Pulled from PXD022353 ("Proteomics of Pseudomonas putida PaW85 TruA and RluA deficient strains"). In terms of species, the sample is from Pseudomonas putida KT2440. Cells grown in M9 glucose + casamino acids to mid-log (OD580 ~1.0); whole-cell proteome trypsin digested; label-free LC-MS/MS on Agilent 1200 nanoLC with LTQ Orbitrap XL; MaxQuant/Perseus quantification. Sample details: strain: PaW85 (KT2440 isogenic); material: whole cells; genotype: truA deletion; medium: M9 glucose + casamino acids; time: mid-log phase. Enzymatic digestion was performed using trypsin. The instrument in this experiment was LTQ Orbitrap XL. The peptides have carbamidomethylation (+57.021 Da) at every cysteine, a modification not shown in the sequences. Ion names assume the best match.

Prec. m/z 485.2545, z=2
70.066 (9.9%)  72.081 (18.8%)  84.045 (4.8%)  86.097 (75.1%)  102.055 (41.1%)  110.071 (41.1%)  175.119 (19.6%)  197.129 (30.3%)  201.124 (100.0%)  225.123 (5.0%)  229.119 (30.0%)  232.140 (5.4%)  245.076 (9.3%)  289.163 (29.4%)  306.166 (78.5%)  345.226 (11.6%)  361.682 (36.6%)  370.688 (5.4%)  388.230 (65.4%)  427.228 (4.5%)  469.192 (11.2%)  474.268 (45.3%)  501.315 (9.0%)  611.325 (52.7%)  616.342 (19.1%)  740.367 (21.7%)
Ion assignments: 86.097 is immonium L/I | 388.230 is y3 | 102.055 is immonium E | 197.129 is a2 | 289.163 is y2 | 175.119 is y1 | 616.342 is y5 | 72.081 is immonium V | 469.192 is b4 | 501.315 is y4 | 225.123 is b2 | 84.045 is a1
Match: (pyro)-QLEDIVNR
Est. probability: 99%
Precursor error: +1.8 ppm | Cleavages seen: 6 of 7 | From protein: Alanine--tRNA ligase (alaS, Q88EI8) | Protein positions: 609-616 | Neutral mass: 968.494 Da